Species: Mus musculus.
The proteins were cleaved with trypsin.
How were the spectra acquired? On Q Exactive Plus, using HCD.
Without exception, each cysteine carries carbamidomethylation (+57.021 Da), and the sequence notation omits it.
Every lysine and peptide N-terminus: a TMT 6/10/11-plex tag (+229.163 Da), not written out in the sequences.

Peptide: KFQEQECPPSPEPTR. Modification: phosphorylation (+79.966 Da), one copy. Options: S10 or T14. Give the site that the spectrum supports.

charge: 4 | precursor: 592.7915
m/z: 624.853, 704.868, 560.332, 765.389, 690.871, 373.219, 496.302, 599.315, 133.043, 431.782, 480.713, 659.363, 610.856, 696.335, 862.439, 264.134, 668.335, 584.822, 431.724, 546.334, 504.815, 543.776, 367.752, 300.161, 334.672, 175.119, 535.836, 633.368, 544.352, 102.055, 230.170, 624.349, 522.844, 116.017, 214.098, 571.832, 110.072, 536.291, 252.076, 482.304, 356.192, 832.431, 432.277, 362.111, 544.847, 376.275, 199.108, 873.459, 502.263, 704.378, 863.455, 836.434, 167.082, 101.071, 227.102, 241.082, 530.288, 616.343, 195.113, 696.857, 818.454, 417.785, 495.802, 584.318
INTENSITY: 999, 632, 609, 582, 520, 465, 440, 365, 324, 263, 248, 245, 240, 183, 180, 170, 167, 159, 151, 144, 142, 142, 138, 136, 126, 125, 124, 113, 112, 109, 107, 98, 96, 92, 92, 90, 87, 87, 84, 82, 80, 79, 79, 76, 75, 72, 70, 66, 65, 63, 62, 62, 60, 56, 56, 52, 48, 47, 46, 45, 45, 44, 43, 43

When tested against y5(2+) at 300.161, y3 at 373.219 and y5 at 599.315, the placement at S10 holds and the placement at T14 does not. The modification is on S10: KFQEQECPPS(+79.97)PEPTR.

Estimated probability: 99%
What each peak is:
  175.12 y1
  373.22 y3
  502.26 y4
  599.32 y5
  300.16 y5(2+)
  480.71 y8(2+)
  367.75 b2(2+)
  431.78 b3(2+)
  496.30 b4(2+)
  560.33 b5(2+)
  624.85 b6(2+)
  704.87 b7(2+)
  356.19 y3-17
  668.34 y6-98
  334.67 y6-98(2+)
  765.39 y7-98
  862.44 y8-98
  431.72 y8-98(2+)
  616.34 b6-17(2+)
  836.43 b10-98(2+)
  195.11 internal PP
  199.11 internal PT
  227.10 internal PE
  362.11 internal PPS(+79.97)
  101.07 immonium Q
  102.06 immonium E
  133.04 immonium C(cam)
  230.17 intact tag